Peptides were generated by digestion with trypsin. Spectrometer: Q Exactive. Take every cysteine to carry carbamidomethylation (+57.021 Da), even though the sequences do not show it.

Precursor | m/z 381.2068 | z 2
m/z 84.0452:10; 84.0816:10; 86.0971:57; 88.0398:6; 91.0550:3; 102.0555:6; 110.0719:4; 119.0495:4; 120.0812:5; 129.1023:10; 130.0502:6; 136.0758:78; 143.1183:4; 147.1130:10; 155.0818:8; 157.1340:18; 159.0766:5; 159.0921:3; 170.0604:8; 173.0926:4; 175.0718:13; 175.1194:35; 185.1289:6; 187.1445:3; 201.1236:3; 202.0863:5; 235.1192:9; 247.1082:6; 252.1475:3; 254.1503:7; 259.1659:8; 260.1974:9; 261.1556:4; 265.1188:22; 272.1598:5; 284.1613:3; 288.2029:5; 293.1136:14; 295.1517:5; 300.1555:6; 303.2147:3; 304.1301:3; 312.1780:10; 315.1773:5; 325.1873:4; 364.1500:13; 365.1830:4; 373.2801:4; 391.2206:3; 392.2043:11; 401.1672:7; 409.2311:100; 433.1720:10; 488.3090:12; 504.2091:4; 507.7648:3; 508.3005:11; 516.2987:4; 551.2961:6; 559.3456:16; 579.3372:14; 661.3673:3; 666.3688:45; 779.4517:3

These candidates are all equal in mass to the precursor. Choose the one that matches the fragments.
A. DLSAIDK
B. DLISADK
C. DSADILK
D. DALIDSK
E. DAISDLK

Result: C, DSADILK.

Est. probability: 99%
Fragment annotation: 84.08 is Imm-K-NH3; 86.10 is Imm-L/I; 88.04 is a1; 129.10 is y1-H2O; 147.11 is y1; 175.07 is a2; 260.20 is y2; 315.18 is y6-NH3^2+; 373.28 is y3; 488.31 is y4; 559.35 is y5
Probably mixed in: YEALSAVPHR/3 at m/z 381.54, with 175.12 is y1; 293.11 is b2; 312.18 is y2; 364.15 is b3; 409.23 is y3; 508.30 is y4; 579.34 is y5; 666.37 is y6; 779.45 is y7